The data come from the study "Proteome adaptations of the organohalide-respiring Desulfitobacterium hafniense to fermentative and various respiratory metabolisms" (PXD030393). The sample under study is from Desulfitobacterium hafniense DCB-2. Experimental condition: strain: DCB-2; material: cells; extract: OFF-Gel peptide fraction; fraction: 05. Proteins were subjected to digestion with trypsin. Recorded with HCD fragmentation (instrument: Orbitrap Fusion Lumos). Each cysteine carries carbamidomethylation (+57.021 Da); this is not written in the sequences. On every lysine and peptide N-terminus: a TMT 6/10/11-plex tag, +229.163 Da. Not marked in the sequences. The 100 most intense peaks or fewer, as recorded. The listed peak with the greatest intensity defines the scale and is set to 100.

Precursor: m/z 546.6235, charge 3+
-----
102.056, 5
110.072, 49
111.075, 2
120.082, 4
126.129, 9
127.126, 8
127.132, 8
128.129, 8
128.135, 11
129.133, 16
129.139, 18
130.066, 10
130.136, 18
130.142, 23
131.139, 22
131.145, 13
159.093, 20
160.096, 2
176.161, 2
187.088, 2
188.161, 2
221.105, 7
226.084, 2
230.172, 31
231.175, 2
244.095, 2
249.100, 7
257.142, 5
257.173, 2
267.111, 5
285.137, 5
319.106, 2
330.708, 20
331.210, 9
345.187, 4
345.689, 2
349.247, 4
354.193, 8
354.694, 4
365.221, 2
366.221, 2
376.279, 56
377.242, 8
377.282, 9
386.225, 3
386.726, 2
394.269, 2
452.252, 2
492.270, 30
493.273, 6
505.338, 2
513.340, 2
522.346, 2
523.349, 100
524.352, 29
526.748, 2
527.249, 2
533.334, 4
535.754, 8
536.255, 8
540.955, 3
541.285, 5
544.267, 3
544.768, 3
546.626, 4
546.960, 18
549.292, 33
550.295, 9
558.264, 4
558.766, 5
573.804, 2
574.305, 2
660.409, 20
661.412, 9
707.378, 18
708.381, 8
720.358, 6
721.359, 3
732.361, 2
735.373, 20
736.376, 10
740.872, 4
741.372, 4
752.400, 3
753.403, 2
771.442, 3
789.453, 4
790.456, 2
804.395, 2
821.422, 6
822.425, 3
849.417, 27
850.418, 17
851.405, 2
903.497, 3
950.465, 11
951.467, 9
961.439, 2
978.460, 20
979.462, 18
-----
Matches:
- FDGWNEHFK (confidence 99%)
Mods: only the fixed ones
Precursor error: +5.1 ppm
Bonds covered: 8 of 8
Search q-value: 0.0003
Protein: Radical SAM domain protein (Dhaf_4341, B8FUS6)
Position in protein: 529-537
Organism: Desulfitobacterium hafniense
Fragment ions: 102.056 imm E, 110.072 imm H, 111.075 imm H M+1, 120.082 imm F, 126.129 tag reporter, 127.126 tag reporter, 127.132 tag reporter, 128.129 tag reporter, 128.135 tag reporter, 129.133 tag reporter, 129.139 tag reporter, 130.136 tag reporter, 130.142 tag reporter, 131.139 tag reporter, 131.145 tag reporter, 159.093 imm W, 160.096 imm W M+1, 226.084 internal-NE-H2O, 230.172 whole tag, 231.175 whole tag M+1, 244.095 internal-NE, 249.100 internal-EH-H2O, 257.142 internal-HF-CO, 267.111 internal-EH, 285.137 internal-HF, 330.708 y3++, 331.210 y3++ M+1, 349.247 a1, 376.279 y1, 377.242 b1, 377.282 y1 M+1, 386.225 y4-H2O++, 386.726 y4-H2O++ M+1, 452.252 y5++, 492.270 b2, 493.273 b2 M+1, 505.338 y2-H2O, 523.349 y2, 524.352 y2 M+1, 540.955 parent-NH3+++, 541.285 parent-NH3+++ M+1, 546.626 parent+++, 549.292 b3, 550.295 b3 M+1, 558.264 b7++, 558.766 b7++ M+1, 573.804 y7++, 574.305 y7++ M+1, 660.409 y3, 661.412 y3 M+1, 707.378 a4, 708.381 a4 M+1, 735.373 b4, 736.376 b4 M+1, 771.442 y4-H2O, 789.453 y4, 790.456 y4 M+1, 821.422 a5, 822.425 a5 M+1, 849.417 b5, 850.418 b5 M+1, 903.497 y5, 950.465 a6, 951.467 a6 M+1, 961.439 b6-NH3, 978.460 b6, 979.462 b6 M+1